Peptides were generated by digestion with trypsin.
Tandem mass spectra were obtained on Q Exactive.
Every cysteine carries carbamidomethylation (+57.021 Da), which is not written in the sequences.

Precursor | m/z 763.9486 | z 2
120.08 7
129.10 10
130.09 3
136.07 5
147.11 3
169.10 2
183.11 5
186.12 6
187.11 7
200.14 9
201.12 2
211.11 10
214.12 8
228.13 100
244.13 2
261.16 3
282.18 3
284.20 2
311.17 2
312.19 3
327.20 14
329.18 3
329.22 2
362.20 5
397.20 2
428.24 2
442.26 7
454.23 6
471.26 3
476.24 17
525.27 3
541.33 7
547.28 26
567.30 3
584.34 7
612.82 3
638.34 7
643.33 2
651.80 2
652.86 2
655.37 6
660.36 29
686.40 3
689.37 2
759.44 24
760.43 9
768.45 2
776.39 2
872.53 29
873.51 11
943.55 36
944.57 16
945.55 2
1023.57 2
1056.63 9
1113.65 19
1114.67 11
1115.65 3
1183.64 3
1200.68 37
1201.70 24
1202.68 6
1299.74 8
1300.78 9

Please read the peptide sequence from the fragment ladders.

The 2+ precursor at m/z 763.9486 corresponds to a neutral mass of 1525.883 Da.

y series from the C-terminal end, starting value H2O + H+ (19.018):
y1 147.11: +128.09 = K
y2 261.16: +114.05 = N
y3 362.20: +101.04 = T
y4 476.24: +114.04 = N
y5 547.28: +71.04 = A
y6 660.36: +113.08 = L/I
y7 759.44: +99.08 = V
y8 872.53: +113.09 = L/I
y9 943.55: +71.02 = A
y10 1056.63: +113.08 = L/I
y11 1113.65: +57.02 = G
y12 1200.68: +87.03 = S
y13 1299.74: +99.06 = V
Intact peptide (MH+) less the final y ion: 227.15 = a gap (could be A + R, or K + V, in either order)

Reading the b ions from the N-terminus, with a proton (1.007) as the start:
b2 228.13: +227.12 = a gap (could be A + R, or L/I + N, or Q + V, in either order)
b3 327.20: +99.07 = V
b5 471.26: +144.06 = a gap (could be G + S, in either order)
b6 584.34: +113.08 = L/I
b7 655.37: +71.03 = A
b8 768.45: +113.08 = L/I

Putting the steps together: {227.12}VSGLALVLANTNK. This is not a full sequence. L = Leu or Ile.

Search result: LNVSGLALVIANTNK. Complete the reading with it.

227.12 Da is LN, whose residues add up to 227.127.
Whole peptide: calculated 1525.883 Da, measured 1525.883.

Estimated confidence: near certain, 99%
Matched peaks: 129.10 -> y1-H2O; 130.09 -> y1-NH3; 147.11 -> y1; 169.10 -> int(VS-H2O); 186.12 -> int(NV-CO); 187.11 -> int(VS); 200.14 -> a2; 211.11 -> b2-NH3; 214.12 -> int(NV); 228.13 -> b2; 244.13 -> y2-NH3; 261.16 -> y2; 327.20 -> b3; 329.18 -> int(SGLA); 362.20 -> y3; 397.20 -> b4-NH3; 428.24 -> y8-NH3²⁺; 454.23 -> b5-NH3; 471.26 -> b5; 476.24 -> y4; 547.28 -> y5; 567.30 -> b6-NH3; 584.34 -> b6; 638.34 -> b7-NH3; 643.33 -> y6-NH3; 655.37 -> b7; 660.36 -> y6; 759.44 -> y7; 768.45 -> b8; 872.53 -> y8; 943.55 -> y9; 1056.63 -> y10; 1113.65 -> y11; 1183.64 -> y12-NH3; 1200.68 -> y12; 1299.74 -> y13